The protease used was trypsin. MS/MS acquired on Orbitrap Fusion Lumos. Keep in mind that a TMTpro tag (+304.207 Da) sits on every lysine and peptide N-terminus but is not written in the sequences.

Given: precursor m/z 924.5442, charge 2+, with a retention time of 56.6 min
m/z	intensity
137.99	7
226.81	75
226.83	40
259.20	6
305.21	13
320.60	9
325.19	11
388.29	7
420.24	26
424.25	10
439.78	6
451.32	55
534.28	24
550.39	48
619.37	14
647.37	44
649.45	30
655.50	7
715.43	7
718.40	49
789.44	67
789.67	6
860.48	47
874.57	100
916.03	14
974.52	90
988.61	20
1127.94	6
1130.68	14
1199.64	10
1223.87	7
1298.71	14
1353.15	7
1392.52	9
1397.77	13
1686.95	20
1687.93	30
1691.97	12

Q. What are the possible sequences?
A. DNLAAANPQVVK
P(correct): 99%
Lower-ranked matches: none

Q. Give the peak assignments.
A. 451.32 (y1) | 550.39 (y2) | 649.45 (y3) | 874.57 (y5) | 988.61 (y6) | 1130.68 (y8) | 420.24 (b1) | 534.28 (b2) | 647.37 (b3) | 718.40 (b4) | 789.44 (b5) | 860.48 (b6) | 974.52 (b7) | 1199.64 (b9) | 1298.71 (b10) | 1397.77 (b11) | 619.37 (a3) | 916.03 (prec-NH3(2+)) | 325.19 (internal PQV) | 424.25 (internal PQVV) | 305.21 (cleaved tag)

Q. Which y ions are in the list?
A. y1, y2, y3, y5, y6 and y8.